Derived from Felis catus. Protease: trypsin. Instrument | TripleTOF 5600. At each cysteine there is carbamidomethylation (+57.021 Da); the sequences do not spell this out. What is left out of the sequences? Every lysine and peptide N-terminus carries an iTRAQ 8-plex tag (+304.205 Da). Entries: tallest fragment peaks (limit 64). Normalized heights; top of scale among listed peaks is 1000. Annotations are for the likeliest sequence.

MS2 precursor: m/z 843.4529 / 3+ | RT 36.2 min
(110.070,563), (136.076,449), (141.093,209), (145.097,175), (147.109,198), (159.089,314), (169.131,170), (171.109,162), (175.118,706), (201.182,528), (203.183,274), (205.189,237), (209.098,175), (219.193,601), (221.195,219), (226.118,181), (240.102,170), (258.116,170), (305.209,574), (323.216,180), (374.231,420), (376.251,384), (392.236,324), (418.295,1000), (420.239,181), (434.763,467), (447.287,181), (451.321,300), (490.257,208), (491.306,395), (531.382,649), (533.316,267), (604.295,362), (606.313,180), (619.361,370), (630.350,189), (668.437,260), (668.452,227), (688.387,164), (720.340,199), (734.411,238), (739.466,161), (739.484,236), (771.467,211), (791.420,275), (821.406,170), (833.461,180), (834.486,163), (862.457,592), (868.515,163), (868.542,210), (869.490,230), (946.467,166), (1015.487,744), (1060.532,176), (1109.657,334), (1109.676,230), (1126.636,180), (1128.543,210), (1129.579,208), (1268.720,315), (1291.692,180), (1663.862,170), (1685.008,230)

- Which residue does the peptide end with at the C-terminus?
  Residue: arginine (R).

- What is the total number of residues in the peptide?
  Residues: 19.

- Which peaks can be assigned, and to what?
  175.118 [y1 +R], 490.257 [y4 +SLD], 1015.487 [y9], 1128.543 [y10 +L], 418.295 [b1 +I], 531.382 [b2 +L], 668.437 [b3 +H], 739.484 [b4 +A], 868.515 [b5 +E], 434.763 [b5++], 491.306 [b6++ +L], 1109.657 [b7 +Q], 619.361 [b8++ +Q], 110.070 [imm(H)], 136.076 [imm(Y)], 305.209 [intact tag]

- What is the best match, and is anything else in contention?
  ILHAELQQYLGNPQESLDR (0.99)

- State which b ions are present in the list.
  b1, b2, b3, b4, b5, b6, b7 and b8.

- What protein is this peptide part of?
  Trafficking protein particle complex 12 (TRAPPC12, A0ABI7VQ63), residues 563 to 581.

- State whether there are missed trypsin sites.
  No, none.

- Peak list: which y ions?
  y1, y4, y9 and y10.